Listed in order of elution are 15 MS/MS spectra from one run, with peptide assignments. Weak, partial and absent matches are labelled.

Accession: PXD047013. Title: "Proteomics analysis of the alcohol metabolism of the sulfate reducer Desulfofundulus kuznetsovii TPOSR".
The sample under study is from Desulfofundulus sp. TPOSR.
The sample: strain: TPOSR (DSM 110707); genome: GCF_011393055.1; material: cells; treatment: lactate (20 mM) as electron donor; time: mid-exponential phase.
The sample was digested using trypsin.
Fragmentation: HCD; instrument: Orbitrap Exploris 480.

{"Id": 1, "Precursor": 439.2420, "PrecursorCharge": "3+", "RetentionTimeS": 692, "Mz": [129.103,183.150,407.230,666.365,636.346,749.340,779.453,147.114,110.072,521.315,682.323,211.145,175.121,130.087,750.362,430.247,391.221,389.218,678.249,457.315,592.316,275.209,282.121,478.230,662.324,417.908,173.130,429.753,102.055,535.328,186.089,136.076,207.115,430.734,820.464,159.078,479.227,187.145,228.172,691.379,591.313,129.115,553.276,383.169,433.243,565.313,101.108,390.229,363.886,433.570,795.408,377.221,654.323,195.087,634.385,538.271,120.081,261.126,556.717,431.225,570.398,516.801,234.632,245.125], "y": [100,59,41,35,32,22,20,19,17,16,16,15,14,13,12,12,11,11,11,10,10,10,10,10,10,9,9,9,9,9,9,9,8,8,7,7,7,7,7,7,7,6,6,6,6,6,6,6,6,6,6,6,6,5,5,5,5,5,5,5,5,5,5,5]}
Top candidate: TGHTVGEIM(ox)VKK 0.99
Fragment matches: 101.108 -> imm. K | 102.055 -> imm. E | 110.072 -> imm. H | 129.103 -> y1-H2O | 130.087 -> y1-NH3 | 147.114 -> y1 | 159.078 -> b2 | 275.209 -> y2 | 417.908 -> parent-CH4SO³⁺ | 433.243 -> parent-H2O³⁺ | 433.570 -> parent-NH3³⁺ | 457.315 -> y4-CH4SO | 521.315 -> y4 | 553.276 -> b6 | 570.398 -> y5-CH4SO | 654.323 -> a7 | 682.323 -> b7 | 795.408 -> b8 | 820.464 -> y7

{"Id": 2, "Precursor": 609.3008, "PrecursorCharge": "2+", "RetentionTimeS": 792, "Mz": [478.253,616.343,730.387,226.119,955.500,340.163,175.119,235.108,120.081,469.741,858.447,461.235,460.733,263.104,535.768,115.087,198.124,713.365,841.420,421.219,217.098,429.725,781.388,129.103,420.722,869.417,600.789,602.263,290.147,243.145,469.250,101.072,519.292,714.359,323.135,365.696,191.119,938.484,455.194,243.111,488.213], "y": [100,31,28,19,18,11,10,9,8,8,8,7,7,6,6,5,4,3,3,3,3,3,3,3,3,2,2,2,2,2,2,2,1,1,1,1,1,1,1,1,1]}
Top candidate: FDPQNPTKDR 0.99
Fragment matches: 101.072 -> imm. Q | 120.081 -> imm. F | 175.119 -> y1 | 198.124 -> internal-PQ-CO | 226.119 -> internal-PQ | 235.108 -> a2 | 243.111 -> internal-QN | 263.104 -> b2 | 290.147 -> y2 | 340.163 -> internal-PQN | 365.696 -> y6²⁺ | 420.722 -> y7-H2O²⁺ | 429.725 -> y7²⁺ | 455.194 -> internal-DPQN | 469.250 -> y8-H2O²⁺ | 469.741 -> y8-NH3²⁺ | 478.253 -> y8²⁺ | 488.213 -> b4 | 519.292 -> y4 | 535.768 -> y9²⁺ | 600.789 -> parent-NH3²⁺ | 602.263 -> b5 | 616.343 -> y5 | 713.365 -> y6-NH3 | 730.387 -> y6 | 841.420 -> y7-NH3 | 858.447 -> y7 | 955.500 -> y8

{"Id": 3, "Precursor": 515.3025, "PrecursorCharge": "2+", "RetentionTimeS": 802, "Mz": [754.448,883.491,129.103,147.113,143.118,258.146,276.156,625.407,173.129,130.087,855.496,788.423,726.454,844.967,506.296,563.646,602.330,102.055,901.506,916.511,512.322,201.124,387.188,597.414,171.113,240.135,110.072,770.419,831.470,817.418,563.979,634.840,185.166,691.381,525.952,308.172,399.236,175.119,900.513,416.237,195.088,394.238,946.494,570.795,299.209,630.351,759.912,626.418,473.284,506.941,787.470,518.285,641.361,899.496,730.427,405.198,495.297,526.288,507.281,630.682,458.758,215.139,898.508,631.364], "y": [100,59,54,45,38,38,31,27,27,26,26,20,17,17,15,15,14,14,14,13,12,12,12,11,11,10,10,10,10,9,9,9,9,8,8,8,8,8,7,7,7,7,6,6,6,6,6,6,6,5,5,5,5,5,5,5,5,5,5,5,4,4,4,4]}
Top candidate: IERLIEEK 0.99
Fragment matches: 102.055 -> imm. E | 129.103 -> y1-H2O | 130.087 -> y1-NH3 | 147.113 -> y1 | 215.139 -> a2 | 258.146 -> y2-H2O | 276.156 -> y2 | 387.188 -> y3-H2O | 394.238 -> y6²⁺ | 399.236 -> b3 | 405.198 -> y3 | 458.758 -> y7²⁺ | 495.297 -> b4-NH3 | 506.296 -> parent-H2O²⁺ | 512.322 -> b4 | 518.285 -> y4 | 597.414 -> a5 | 625.407 -> b5 | 631.364 -> y5 | 726.454 -> a6 | 754.448 -> b6 | 787.470 -> y6 | 855.496 -> a7 | 883.491 -> b7 | 898.508 -> y7-H2O | 899.496 -> y7-NH3 | 916.511 -> y7
Likely co-fragmented peptide: AVTVIGHLKGHDTKENLAR, 4+, precursor 515.54. Ions: 171.113 -> b2 | 175.119 -> y1 | 473.284 -> y4 | 602.330 -> y5 | 730.427 -> y6 | 831.470 -> y7 | 946.494 -> y8

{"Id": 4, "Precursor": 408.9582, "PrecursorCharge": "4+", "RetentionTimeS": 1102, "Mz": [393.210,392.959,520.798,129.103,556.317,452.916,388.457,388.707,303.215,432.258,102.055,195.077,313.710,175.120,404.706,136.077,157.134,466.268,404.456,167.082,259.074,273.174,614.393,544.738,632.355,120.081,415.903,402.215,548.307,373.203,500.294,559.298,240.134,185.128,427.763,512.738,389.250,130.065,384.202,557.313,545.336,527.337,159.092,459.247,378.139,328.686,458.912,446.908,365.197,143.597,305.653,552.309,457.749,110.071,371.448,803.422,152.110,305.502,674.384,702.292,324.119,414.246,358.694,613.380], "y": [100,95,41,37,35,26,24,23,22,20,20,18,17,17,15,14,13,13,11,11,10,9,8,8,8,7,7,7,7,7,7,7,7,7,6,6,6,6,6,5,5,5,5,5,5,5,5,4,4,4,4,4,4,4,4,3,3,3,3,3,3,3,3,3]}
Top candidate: (pyro)-QM(ox)EKWKEELEKR 0.99
Fragment matches: 102.055 -> imm. E | 143.597 -> y2-NH3²⁺ | 152.110 -> y2²⁺ | 159.092 -> imm. W | 175.120 -> y1 | 195.077 -> b2-CH4SO | 259.074 -> b2 | 273.174 -> y4²⁺ | 303.215 -> y2 | 324.119 -> b3-CH4SO | 328.686 -> y5-H2O²⁺ | 373.203 -> y8³⁺ | 392.959 -> parent-CH4SO⁴⁺ | 393.210 -> y6-H2O²⁺ | 402.215 -> y6²⁺ | 404.456 -> parent-H2O⁴⁺ | 404.706 -> parent-NH3⁴⁺ | 414.246 -> y3-H2O | 415.903 -> y9³⁺ | 432.258 -> y3 | 457.749 -> y7-NH3²⁺ | 458.912 -> y10³⁺ | 459.247 -> y10³⁺ M+1 | 466.268 -> y7²⁺ | 527.337 -> y4-H2O | 544.738 -> b8²⁺ | 545.336 -> y4 | 559.298 -> y8²⁺ | 674.384 -> y5 | 702.292 -> b5 | 803.422 -> y6

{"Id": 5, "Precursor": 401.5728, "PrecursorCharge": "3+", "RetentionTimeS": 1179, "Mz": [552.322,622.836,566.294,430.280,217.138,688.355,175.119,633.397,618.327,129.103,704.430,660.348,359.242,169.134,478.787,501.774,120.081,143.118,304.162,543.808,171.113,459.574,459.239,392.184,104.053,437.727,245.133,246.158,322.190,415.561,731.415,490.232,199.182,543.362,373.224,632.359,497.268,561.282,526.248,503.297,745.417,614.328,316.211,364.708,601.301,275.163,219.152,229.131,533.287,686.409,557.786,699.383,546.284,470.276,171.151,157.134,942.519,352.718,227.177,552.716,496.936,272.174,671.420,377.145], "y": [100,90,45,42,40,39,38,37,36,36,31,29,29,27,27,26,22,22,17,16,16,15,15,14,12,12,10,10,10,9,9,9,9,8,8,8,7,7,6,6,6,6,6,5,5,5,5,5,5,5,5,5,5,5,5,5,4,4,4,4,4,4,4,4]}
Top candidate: VFREQLALAR 0.99
Fragment matches: 120.081 -> imm. F | 175.119 -> y1 | 219.152 -> a2 | 229.131 -> b2-H2O | 246.158 -> y2 | 359.242 -> y3 | 430.280 -> y4 | 470.276 -> b8-H2O²⁺ | 478.787 -> y8²⁺ | 543.362 -> y5 | 543.808 -> y9-NH3²⁺ | 552.322 -> y9²⁺ | 561.282 -> internal-FREQ | 660.348 -> b5 | 671.420 -> y6

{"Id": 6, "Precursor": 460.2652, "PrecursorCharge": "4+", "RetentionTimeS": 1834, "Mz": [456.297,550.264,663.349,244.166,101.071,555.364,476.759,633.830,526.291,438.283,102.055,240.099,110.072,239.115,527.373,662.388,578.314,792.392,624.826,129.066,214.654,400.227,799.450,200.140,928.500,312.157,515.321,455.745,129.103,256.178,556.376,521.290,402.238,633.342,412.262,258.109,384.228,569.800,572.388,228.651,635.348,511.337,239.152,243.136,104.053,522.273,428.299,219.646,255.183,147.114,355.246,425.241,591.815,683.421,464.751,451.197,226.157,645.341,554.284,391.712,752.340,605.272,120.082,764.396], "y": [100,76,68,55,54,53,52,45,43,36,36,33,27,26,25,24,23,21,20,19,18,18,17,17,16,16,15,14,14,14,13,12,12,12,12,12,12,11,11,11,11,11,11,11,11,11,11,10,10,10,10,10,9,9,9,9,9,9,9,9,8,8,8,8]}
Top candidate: VRVTVQNLEHFLGTPK 0.99
Fragment matches: 101.071 -> imm. Q | 102.055 -> imm. E | 110.072 -> imm. H | 120.082 -> imm. F | 129.103 -> y1-H2O | 147.114 -> y1 | 219.646 -> b4-H2O²⁺ | 226.157 -> y2-H2O | 228.651 -> b4²⁺ | 239.152 -> b2-NH3 | 243.136 -> internal-LE | 244.166 -> y2 | 256.178 -> b2 | 355.246 -> b3 | 384.228 -> y4-H2O | 391.712 -> y7-NH3²⁺ | 400.227 -> y7²⁺ | 402.238 -> y4 | 428.299 -> a4 | 438.283 -> b4-H2O | 455.745 -> y8-H2O²⁺ | 456.297 -> b4 | 464.751 -> y8²⁺ | 515.321 -> y5 | 521.290 -> y9²⁺ | 555.364 -> b5 | 569.800 -> y10-NH3²⁺ | 578.314 -> y10²⁺ | 633.342 -> y11-H2O²⁺ | 633.830 -> y11-NH3²⁺ | 662.388 -> y6 | 683.421 -> b6 | 799.450 -> y7 | 928.500 -> y8

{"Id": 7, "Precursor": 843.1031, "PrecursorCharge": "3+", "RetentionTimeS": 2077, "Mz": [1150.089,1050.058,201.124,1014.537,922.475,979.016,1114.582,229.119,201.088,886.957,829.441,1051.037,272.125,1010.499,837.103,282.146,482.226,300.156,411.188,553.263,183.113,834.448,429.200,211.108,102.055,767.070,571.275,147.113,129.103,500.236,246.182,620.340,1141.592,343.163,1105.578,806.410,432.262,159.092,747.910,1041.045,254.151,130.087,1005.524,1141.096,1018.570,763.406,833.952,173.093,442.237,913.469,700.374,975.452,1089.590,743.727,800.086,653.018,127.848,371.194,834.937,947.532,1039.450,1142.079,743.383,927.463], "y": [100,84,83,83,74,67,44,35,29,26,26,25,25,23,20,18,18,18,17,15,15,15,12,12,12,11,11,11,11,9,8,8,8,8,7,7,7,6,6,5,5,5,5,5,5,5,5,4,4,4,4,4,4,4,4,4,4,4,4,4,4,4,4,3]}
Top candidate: EVAEAALADYSRLKGFGESTWVK 0.99
Fragment matches: 102.055 -> a1 | 129.103 -> y1-H2O | 130.087 -> y1-NH3 | 147.113 -> y1 | 159.092 -> imm. W | 173.093 -> internal-AE-CO | 201.088 -> internal-AE | 201.124 -> a2 | 211.108 -> b2-H2O | 229.119 -> b2 | 246.182 -> y2 | 272.125 -> internal-AEA | 282.146 -> b3-H2O | 300.156 -> b3 | 343.163 -> internal-AEAA | 371.194 -> internal-VAEA | 411.188 -> b4-H2O | 429.200 -> b4 | 432.262 -> y3 | 482.226 -> b5-H2O | 500.236 -> b5 | 553.263 -> b6-H2O | 571.275 -> b6 | 620.340 -> y5 | 743.383 -> y20³⁺ | 747.910 -> y13²⁺ | 767.070 -> y21³⁺ | 800.086 -> y22³⁺ | 806.410 -> y7 | 829.441 -> y14²⁺ | 837.103 -> parent-H2O³⁺ | 886.957 -> y15²⁺ | 913.469 -> y16-H2O²⁺ | 922.475 -> y16²⁺ | 979.016 -> y17²⁺ | 1005.524 -> y18-H2O²⁺ | 1010.499 -> y9 | 1014.537 -> y18²⁺ | 1041.045 -> y19-H2O²⁺ | 1050.058 -> y19²⁺ | 1105.578 -> y20-H2O²⁺ | 1114.582 -> y20²⁺ | 1141.096 -> y21-H2O²⁺ | 1141.592 -> y21-H2O²⁺ M+1 | 1150.089 -> y21²⁺

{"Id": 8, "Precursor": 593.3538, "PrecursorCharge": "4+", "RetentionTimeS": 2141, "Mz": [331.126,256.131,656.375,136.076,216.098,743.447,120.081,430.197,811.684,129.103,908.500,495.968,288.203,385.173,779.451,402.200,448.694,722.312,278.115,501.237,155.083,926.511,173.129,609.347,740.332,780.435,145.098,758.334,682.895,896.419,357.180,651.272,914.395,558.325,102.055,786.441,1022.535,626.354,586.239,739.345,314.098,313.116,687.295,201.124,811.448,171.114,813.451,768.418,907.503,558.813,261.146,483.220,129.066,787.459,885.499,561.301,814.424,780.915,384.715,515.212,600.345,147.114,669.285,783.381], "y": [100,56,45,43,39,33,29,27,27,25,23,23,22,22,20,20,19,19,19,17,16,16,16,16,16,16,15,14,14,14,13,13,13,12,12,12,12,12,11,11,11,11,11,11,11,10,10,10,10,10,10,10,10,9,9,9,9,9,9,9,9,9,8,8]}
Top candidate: KGSVVEVSVPAGLLKYQIVDIR 0.60
Fragment matches: 102.055 -> imm. E | 136.076 -> imm. Y | 256.131 -> b3-NH3 | 288.203 -> y2 | 384.715 -> b8-H2O²⁺ | 495.968 -> y13³⁺ | 600.345 -> b6 | 743.447 -> y6 | 768.418 -> b8-H2O | 786.441 -> b8 | 885.499 -> b9

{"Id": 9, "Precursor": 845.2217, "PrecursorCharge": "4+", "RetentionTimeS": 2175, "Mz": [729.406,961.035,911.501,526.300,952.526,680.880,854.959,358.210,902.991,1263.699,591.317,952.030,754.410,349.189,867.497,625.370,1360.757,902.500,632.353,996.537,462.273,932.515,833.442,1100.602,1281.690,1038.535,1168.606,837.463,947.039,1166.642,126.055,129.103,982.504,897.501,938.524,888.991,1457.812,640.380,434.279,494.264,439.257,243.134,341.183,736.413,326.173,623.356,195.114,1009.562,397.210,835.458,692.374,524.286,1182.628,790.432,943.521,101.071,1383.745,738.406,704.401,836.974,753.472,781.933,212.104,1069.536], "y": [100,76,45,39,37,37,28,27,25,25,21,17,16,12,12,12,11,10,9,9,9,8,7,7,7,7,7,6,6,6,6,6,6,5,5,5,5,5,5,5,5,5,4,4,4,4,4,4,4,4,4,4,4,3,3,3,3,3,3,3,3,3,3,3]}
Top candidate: QGNKLVLSVGYSHPVEIVPPPGLEIEVPAPNK 0.99
Fragment matches: 101.071 -> a1 | 129.103 -> y1-H2O | 195.114 -> internal-PP | 212.104 -> internal-PN | 243.134 -> internal-EI | 326.173 -> internal-PVE | 341.183 -> y3-NH3 | 349.189 -> internal-PPPG | 358.210 -> y3 | 397.210 -> internal-PGLE | 439.257 -> internal-PVEI | 462.273 -> internal-PPPGL | 494.264 -> internal-PPGLE | 524.286 -> b5-NH3 | 526.300 -> y5 | 591.317 -> internal-PPPGLE | 623.356 -> b6-NH3 | 625.370 -> y6 | 632.353 -> y12²⁺ | 640.380 -> b6 | 680.880 -> y13²⁺ | 692.374 -> b13²⁺ | 729.406 -> y14²⁺ | 753.472 -> b7 | 754.410 -> y7 | 790.432 -> b15²⁺ | 854.959 -> b16²⁺ | 867.497 -> y8 | 902.500 -> b17-H2O²⁺ | 902.991 -> b17-NH3²⁺ | 911.501 -> b17²⁺ | 952.030 -> b18-H2O²⁺ | 952.526 -> b18-NH3²⁺ | 961.035 -> b18²⁺ | 996.537 -> y9 | 1009.562 -> b19²⁺ | 1166.642 -> y11 | 1182.628 -> y22-H2O²⁺ | 1263.699 -> y12 | 1360.757 -> y13 | 1383.745 -> b13 | 1457.812 -> y14

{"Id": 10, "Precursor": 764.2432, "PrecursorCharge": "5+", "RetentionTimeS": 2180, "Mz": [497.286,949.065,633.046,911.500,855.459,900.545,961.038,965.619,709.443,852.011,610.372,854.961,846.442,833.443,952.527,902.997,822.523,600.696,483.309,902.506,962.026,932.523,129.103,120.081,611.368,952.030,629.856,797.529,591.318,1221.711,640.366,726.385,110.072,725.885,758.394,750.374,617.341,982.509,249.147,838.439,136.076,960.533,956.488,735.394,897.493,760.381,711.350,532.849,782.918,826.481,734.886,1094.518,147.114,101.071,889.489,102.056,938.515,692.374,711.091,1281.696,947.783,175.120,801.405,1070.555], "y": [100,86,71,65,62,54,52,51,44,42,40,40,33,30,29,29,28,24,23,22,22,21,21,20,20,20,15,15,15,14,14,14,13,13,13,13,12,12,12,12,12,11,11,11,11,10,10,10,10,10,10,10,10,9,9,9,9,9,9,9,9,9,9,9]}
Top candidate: QGNKLVLSVGYSHPVEIVPPPGLEIEVPAPNKIVVK 0.90
Fragment matches: 101.071 -> a1 | 102.056 -> imm. E | 110.072 -> imm. H | 129.103 -> y1-H2O | 136.076 -> imm. Y | 147.114 -> y1 | 483.309 -> y9²⁺ | 532.849 -> y10²⁺ | 591.318 -> internal-PPPGLE | 600.696 -> y17³⁺ | 633.046 -> y18³⁺ | 692.374 -> b13²⁺ | 797.529 -> y7 | 846.442 -> b16-NH3²⁺ | 852.011 -> y16²⁺ | 854.961 -> b16²⁺ | 855.459 -> b16²⁺ M+1 | 900.545 -> y17²⁺ | 902.506 -> b17-H2O²⁺ | 902.997 -> b17-NH3²⁺ | 911.500 -> b17²⁺ | 949.065 -> y18²⁺ | 952.030 -> b18-H2O²⁺ | 952.527 -> b18-NH3²⁺ | 961.038 -> b18²⁺ | 965.619 -> y9

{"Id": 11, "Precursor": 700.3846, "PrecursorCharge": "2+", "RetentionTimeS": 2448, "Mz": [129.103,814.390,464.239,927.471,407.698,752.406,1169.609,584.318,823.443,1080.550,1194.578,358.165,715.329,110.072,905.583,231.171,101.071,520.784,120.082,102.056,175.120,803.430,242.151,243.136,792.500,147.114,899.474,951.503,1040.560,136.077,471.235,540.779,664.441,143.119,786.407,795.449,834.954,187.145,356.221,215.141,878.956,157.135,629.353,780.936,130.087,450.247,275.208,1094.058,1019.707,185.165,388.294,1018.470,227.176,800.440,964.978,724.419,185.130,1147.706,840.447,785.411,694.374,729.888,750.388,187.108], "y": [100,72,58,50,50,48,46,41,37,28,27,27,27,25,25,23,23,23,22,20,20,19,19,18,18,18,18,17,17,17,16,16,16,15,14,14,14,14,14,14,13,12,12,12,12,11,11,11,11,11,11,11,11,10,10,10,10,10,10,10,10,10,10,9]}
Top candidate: RGDAAPM(ox)VILELV 0.95
Fragment matches: 102.056 -> imm. E | 231.171 -> y2 | 356.221 -> internal-ILE | 358.165 -> b7²⁺ | 407.698 -> b8²⁺ | 464.239 -> b9²⁺ | 471.235 -> b5 | 520.784 -> b10²⁺ | 715.329 -> b7 | 750.388 -> b8-CH4SO | 814.390 -> b8 | 927.471 -> b9 | 1040.560 -> b10 | 1169.609 -> b11

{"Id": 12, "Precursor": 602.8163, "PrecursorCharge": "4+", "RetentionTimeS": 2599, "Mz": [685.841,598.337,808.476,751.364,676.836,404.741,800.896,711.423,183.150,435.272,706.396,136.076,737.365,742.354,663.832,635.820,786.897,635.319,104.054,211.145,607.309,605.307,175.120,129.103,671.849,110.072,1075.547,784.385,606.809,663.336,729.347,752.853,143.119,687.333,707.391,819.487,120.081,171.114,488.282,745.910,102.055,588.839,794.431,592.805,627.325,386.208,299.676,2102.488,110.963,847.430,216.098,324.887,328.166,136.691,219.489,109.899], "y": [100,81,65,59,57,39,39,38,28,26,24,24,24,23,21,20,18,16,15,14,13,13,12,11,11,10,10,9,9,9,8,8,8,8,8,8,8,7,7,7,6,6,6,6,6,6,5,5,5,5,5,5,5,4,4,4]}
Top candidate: RYGLDLELDHGTMVPLYFLR 0.99
Fragment matches: 102.055 -> imm. E | 104.054 -> imm. M | 110.072 -> imm. H | 120.081 -> imm. F | 136.076 -> imm. Y | 143.119 -> internal-GL-CO | 171.114 -> internal-GL | 175.120 -> y1 | 183.150 -> internal-PL-CO | 211.145 -> internal-PL | 299.676 -> y4²⁺ | 404.741 -> y6²⁺ | 435.272 -> y3 | 598.337 -> y4 | 605.307 -> b5 | 606.809 -> b10²⁺ | 607.309 -> b10²⁺ M+1 | 635.319 -> b11²⁺ | 635.820 -> b11²⁺ M+1 | 676.836 -> b12-H2O²⁺ | 685.841 -> b12²⁺ | 711.423 -> y5 | 742.354 -> b13-H2O²⁺ | 751.364 -> b13²⁺ | 800.896 -> b14²⁺ | 808.476 -> y6 | 847.430 -> b7 | 1075.547 -> b9

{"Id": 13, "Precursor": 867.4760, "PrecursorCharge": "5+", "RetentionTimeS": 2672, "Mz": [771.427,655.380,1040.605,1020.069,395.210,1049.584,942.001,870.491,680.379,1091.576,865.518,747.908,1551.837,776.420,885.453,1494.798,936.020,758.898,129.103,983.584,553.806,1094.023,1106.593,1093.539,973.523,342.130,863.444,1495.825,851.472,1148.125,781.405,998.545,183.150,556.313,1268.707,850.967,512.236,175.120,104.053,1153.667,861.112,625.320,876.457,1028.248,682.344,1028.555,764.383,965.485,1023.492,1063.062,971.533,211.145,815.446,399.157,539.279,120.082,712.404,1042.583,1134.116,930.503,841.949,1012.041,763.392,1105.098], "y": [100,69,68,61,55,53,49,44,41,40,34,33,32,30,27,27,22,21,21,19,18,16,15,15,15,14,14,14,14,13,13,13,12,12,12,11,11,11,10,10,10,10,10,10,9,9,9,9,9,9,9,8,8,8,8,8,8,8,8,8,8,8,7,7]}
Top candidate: MLRYLTAGESHGPALTAIIEGLPAGLALPEDYVNRQLARR 0.90
Fragment matches: 104.053 -> imm. M | 175.120 -> y1 | 342.130 -> internal-PED | 680.379 -> y18³⁺ | 758.898 -> y12²⁺ | 815.446 -> y13²⁺ | 841.949 -> y14-H2O²⁺ | 850.967 -> y14²⁺ | 851.472 -> y14²⁺ M+1 | 876.457 -> b17-H2O²⁺ | 885.453 -> b17²⁺ | 936.020 -> y16²⁺ | 942.001 -> b18²⁺ | 971.533 -> y17²⁺ | 998.545 -> b19²⁺ | 1020.069 -> y18²⁺ | 1063.062 -> b20²⁺ | 1091.576 -> b21²⁺ | 1148.125 -> b22²⁺

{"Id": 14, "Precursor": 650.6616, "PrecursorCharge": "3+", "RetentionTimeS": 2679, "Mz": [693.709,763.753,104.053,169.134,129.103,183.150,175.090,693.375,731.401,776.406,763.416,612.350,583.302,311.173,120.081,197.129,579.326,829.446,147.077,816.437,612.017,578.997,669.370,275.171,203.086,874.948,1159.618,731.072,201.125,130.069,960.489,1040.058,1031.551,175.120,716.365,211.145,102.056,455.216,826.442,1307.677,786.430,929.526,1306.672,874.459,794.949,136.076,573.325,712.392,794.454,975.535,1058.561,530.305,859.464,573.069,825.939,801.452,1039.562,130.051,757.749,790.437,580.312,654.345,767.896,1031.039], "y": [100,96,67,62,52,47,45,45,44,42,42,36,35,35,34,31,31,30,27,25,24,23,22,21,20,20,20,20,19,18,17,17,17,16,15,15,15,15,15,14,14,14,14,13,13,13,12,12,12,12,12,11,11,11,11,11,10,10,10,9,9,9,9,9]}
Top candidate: MAPVNMFTELFGHTVKQ 0.99
Fragment matches: 102.056 -> imm. E | 104.053 -> imm. M | 120.081 -> imm. F | 130.051 -> y1-NH3 | 147.077 -> y1 | 175.090 -> a2 | 203.086 -> b2 | 275.171 -> y2 | 311.173 -> internal-PVN | 580.312 -> y10²⁺ | 583.302 -> y15³⁺ | 612.350 -> y5 | 669.370 -> y6 | 816.437 -> y7 | 874.459 -> y15²⁺ | 929.526 -> y8 | 1058.561 -> y9 | 1159.618 -> y10 | 1306.672 -> y11 | 1307.677 -> y11 M+1

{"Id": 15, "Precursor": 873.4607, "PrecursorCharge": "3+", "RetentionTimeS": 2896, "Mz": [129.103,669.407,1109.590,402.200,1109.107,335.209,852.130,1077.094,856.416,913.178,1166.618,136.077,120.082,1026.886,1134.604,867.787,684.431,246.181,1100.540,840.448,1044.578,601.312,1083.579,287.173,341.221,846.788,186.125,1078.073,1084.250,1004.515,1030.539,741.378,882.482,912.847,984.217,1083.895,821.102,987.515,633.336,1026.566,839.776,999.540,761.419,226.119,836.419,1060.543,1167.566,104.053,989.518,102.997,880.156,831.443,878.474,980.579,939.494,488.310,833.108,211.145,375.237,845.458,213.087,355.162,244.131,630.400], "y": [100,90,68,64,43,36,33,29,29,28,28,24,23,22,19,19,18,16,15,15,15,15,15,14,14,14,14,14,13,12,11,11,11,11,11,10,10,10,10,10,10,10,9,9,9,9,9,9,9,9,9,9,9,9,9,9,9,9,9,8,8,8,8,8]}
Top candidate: TGKDPLEVFEQAMKNVM(ox)PVLEVK 0.90
Fragment matches: 104.053 -> imm. M | 120.082 -> imm. F | 129.103 -> y1-H2O | 246.181 -> y2 | 287.173 -> b3 | 402.200 -> b4 | 488.310 -> y4 | 684.431 -> y6 | 741.378 -> b7 | 839.776 -> y22³⁺ | 840.448 -> b8 | 852.130 -> parent-CH4SO³⁺ | 867.787 -> parent-NH3³⁺ | 939.494 -> y16²⁺ | 980.579 -> y9-CH4SO | 987.515 -> b9 | 1026.566 -> y9-H2O | 1044.578 -> y9